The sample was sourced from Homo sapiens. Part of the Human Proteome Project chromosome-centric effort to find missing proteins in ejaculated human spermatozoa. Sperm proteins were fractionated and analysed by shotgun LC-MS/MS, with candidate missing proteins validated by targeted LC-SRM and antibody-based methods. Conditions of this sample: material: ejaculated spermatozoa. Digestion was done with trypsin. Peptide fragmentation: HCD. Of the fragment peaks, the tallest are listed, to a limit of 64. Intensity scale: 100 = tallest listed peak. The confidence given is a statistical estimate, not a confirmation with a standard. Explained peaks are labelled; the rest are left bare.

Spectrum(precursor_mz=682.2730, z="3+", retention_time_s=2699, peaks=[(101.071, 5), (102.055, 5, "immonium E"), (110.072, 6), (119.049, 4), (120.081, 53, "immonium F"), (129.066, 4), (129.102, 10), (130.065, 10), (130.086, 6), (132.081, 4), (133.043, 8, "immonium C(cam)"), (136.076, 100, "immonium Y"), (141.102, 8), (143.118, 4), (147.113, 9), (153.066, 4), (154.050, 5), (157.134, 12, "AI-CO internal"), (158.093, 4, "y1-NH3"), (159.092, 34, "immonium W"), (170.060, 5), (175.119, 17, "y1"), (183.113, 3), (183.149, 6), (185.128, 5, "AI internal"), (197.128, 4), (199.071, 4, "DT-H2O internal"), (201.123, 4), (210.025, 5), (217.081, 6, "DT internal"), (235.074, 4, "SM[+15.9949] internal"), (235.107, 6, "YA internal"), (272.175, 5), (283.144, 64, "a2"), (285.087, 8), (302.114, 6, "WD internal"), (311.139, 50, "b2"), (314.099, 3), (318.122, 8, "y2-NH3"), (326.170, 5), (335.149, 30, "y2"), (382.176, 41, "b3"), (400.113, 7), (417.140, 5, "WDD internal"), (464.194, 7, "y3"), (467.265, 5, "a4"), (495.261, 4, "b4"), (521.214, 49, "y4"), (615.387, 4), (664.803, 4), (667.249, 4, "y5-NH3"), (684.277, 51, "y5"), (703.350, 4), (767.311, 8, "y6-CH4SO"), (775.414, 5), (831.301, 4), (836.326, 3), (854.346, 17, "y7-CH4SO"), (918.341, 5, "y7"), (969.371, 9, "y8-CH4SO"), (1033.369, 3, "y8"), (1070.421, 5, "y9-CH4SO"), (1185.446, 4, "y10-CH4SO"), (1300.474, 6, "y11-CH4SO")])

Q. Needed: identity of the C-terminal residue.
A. The residue is arginine (R).

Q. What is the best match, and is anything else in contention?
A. FYAIWDDTDSM[+15.9949]YGEC[+57.0215]R
Reliability: 0.99

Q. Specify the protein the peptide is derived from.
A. EF-hand domain-containing protein 1 (EFHC1, Q5JVL4), residues 245 to 260.

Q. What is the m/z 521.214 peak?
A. The annotation at m/z 521.214 is y4, which stands for the last 4 residues (GECR), charge 1+.

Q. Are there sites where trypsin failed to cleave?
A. Missed cleavages: none.